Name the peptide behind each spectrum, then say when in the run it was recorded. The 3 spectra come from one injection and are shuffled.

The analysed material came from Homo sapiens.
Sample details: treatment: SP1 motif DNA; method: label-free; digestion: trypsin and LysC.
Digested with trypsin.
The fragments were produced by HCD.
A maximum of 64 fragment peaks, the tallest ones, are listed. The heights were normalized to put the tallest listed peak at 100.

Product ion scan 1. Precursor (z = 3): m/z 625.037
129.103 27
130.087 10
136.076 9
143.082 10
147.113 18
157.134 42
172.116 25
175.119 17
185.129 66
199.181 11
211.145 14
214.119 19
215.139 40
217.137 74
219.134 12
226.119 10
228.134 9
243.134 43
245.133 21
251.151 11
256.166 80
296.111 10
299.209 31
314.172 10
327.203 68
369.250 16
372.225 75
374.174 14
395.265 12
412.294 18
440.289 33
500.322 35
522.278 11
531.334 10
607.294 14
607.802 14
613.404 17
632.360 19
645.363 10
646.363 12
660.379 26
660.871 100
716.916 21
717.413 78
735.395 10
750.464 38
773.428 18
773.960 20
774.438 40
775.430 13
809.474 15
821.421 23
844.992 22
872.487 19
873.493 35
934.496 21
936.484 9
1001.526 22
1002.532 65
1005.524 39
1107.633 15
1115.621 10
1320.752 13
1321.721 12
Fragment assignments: 660.871 -> y13^2, 256.166 -> b3, 717.413 -> y14^2, 372.225 -> y4, 327.203 -> b4, 185.129 -> b2, 243.134 -> internal Q[Deamidated]I, 157.134 -> a2, 215.139 -> internal Q[Deamidated]I-CO, 750.464 -> y7, 500.322 -> y5, 440.289 -> b5, 299.209 -> a4, 129.103 -> y1-H2O, 844.992 -> y17^2, 773.960 -> y15^2, 632.360 -> y12^2, 214.119 -> internal AAA, 412.294 -> a5, 147.113 -> y1, 613.404 -> y6, 369.250 -> internal AAIL, 1107.633 -> y10, 809.474 -> y16^2, 1320.752 -> y13, 251.151 -> internal IH, 226.119 -> internal PGA, 143.082 -> internal AA, 130.087 -> y1-NH3, 228.134 -> internal LGG
Peptide call: LAAAILGGVDQ[Deamidated]IHIKPGAK
Probability: 99%
Elution time: 76.4 minutes

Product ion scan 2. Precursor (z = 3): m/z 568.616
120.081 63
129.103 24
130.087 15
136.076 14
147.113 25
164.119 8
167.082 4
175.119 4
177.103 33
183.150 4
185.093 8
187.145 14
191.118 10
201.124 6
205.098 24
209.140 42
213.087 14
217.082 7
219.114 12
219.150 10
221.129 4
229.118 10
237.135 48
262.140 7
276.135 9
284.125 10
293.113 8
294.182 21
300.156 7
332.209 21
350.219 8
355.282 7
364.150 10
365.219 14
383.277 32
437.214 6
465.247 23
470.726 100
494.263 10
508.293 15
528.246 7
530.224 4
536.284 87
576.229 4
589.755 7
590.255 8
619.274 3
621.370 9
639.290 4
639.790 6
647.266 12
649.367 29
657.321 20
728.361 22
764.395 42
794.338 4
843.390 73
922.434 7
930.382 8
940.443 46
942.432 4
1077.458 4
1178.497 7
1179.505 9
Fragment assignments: 470.726 -> y8^2, 536.284 -> b5, 843.390 -> y7, 120.081 -> Imm-F, 237.135 -> b2, 940.443 -> y8, 209.140 -> a2, 764.395 -> b7, 649.367 -> b6, 147.113 -> y1, 129.103 -> y1-H2O, 465.247 -> b4, 728.361 -> y6, 332.209 -> b3-H2O, 294.182 -> y2, 657.321 -> y5, 130.087 -> y1-NH3, 136.076 -> Imm-Y, 213.087 -> internal DP, 365.219 -> y3, 647.266 -> internal PN[Deamidated]AYEA, 219.114 -> internal AF, 284.125 -> internal PN[Deamidated]A, 494.263 -> y4, 191.118 -> internal AF-CO, 364.150 -> internal AYE, 229.118 -> internal LD, 621.370 -> a6, 293.113 -> internal YE, 185.093 -> internal DP-CO, 350.219 -> b3, 922.434 -> y8-H2O, 300.156 -> internal LDA, 201.124 -> internal LD-CO, 576.229 -> internal PN[Deamidated]AYE
Peptide call: HVLDALDPN[Deamidated]AYEAFK
Probability: 99%
Elution time: 82.0 minutes

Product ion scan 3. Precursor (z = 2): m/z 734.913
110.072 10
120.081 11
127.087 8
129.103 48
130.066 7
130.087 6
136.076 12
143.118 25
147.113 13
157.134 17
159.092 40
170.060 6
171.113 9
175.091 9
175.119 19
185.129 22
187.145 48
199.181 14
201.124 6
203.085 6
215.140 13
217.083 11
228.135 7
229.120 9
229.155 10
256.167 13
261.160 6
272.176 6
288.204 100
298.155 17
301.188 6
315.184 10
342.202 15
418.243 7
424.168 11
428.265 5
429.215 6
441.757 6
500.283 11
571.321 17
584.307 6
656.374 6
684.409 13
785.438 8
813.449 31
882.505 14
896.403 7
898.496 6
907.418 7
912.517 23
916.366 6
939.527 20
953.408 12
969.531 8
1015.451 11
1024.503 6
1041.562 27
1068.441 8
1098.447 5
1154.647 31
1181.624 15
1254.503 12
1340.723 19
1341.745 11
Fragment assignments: 288.204 -> y2, 159.092 -> Imm-W, 1154.647 -> y10, 813.449 -> y7, 1041.562 -> y9, 912.517 -> y8, 185.129 -> internal IA, 1340.723 -> y11, 175.119 -> y1, 157.134 -> internal IA-CO, 298.155 -> b2-NH3, 571.321 -> y5, 342.202 -> internal LEV, 1181.624 -> b10, 684.409 -> y6, 500.283 -> y4, 315.184 -> b2, 229.120 -> internal EV, 969.531 -> b8, 898.496 -> b7, 656.374 -> b5, 429.215 -> internal WLE, 201.124 -> internal EV-CO, 428.265 -> b3
Peptide call: KWLEVEIAPDIR
Probability: 99%
Elution time: 84.0 minutes